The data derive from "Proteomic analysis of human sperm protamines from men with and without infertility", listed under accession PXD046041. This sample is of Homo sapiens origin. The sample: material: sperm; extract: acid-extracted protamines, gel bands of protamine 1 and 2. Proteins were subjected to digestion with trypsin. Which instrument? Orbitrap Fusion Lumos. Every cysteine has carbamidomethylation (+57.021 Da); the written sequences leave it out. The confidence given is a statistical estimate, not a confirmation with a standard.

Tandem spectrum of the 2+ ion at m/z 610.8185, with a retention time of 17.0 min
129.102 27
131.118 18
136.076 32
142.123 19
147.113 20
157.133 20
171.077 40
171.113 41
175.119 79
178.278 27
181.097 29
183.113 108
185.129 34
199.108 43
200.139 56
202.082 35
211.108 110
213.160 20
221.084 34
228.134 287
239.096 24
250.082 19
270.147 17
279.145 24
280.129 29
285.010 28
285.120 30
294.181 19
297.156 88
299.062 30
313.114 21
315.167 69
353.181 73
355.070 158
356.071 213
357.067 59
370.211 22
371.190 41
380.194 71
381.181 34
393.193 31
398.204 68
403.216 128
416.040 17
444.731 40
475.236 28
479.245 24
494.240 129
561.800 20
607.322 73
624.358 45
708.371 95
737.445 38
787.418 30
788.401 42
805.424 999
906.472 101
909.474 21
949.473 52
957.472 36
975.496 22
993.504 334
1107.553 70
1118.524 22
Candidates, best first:
* LNSTPTITSMR, probability 99%
PTMs: none
Precursor error: -0.5 ppm
Intensity explained: 65%
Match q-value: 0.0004
Observed mass: 1219.622 Da
Order not shown by the fragments: S9-M10
Ions assigned:
175.119	y1
393.193	y3
494.240	y4
607.322	y5
708.371	y6
805.424	y7
403.216	y7^2+
906.472	y8
993.504	y9
1107.553	y10
228.134	b2
315.167	b3
787.418	y7-H2O
788.401	y7-NH3
444.731	y8-H2O^2+
975.496	y9-H2O
211.108	b2-NH3
297.156	b3-H2O
398.204	b4-H2O
200.139	a2
171.113	internal-TP-CO
181.097	internal-TP-H2O
199.108	internal-TP
202.082	internal-NS